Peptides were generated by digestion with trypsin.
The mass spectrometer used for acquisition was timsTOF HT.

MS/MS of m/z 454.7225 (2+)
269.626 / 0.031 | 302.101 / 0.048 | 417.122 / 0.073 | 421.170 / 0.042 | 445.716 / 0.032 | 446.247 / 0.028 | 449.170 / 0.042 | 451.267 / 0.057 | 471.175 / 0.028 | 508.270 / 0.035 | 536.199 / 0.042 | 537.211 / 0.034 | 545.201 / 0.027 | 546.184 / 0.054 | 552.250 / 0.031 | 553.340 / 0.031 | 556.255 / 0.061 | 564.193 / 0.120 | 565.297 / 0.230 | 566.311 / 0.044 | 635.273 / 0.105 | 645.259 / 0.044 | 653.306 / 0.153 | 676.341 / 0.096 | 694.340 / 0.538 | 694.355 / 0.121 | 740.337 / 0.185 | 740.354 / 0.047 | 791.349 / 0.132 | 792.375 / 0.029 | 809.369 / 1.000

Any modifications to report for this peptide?
No, nothing to report.

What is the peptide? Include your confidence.
VDEGDFVK (high, 98%)

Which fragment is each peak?
- y7, 809.369
- y6, 694.340
- y5, 565.297
- y7-H2O, 791.349
- y6-H2O, 676.341
- internal-DEGD, 417.122
- b6-H2O, 645.259
- y4, 508.270
- precursor-H2O^2, 445.716

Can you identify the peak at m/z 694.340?
m/z 694.340: y6, the last 6 residues (EGDFVK), charge 1+.

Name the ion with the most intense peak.
At m/z 809.369 the ion is y7, which denotes the last 7 residues (DEGDFVK), charge 1+.